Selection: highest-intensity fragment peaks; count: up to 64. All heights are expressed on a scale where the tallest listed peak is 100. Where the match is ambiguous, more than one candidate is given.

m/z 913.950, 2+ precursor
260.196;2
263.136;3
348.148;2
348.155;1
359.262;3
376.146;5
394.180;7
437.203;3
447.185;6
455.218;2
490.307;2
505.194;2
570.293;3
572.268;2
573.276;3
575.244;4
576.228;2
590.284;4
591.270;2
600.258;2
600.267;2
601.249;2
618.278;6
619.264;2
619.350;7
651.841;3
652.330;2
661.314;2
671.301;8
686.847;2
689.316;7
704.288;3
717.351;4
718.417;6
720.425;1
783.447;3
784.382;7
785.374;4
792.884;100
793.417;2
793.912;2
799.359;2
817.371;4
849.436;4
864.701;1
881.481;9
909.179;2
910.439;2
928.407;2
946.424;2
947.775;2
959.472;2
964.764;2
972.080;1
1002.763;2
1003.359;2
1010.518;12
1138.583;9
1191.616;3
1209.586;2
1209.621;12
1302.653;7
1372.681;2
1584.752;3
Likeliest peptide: ELPDYAQEYVEMVIK (0.99)
Modifications: none; Calculated mass: 1825.8808 Da; Share of listed intensity explained: 73%; Backbone bonds with an ion: 12 of 14; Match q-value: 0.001; Protein match: ATP citrate synthase (NEF87_000072, A0ABY6HJT3); Location: 397-411; Taxon: Candidatus Lokiarchaeum; Measured neutral mass: 1825.885 Da; Order taken from the database: P3-D4, I14-K15
Fragment assignments: [(792.884, "y(13) 2+"), (1010.518, "y(8)"), (1209.621, "y(10)"), (1138.583, "y(9)"), (881.481, "y(7)"), (671.301, "b(6)-H2O"), (619.350, "y(5)"), (784.382, "y(13)-NH3 2+"), (689.316, "b(6)"), (618.278, "b(5)"), (447.185, "internal PDYA"), (718.417, "y(6)"), (849.436, "y(14) 2+"), (575.244, "internal PDYAQ"), (817.371, "b(7)"), (590.284, "a(5)"), (1584.752, "y(13)"), (437.203, "b(4)-H2O"), (359.262, "y(3)"), (704.288, "internal PDYAQE"), (1191.616, "y(10)-H2O"), (490.307, "y(4)"), (928.407, "b(8)-H2O"), (455.218, "b(4)"), (799.359, "b(7)-H2O"), (946.424, "b(8)"), (600.267, "b(5)-H2O"), (686.847, "y(11) 2+"), (260.196, "y(2)"), (1372.681, "y(11)")]

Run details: Species of origin: Candidatus Lokiarchaeum ossiferum. Sample details: material: formaldehyde-crosslinked cell lysate; treatment: anti-Lokiactin antibody pull-down; extract: immunoprecipitation, on-bead digest. The peptides come from proteins digested with trypsin. The mass spectrometer was timsTOF HT.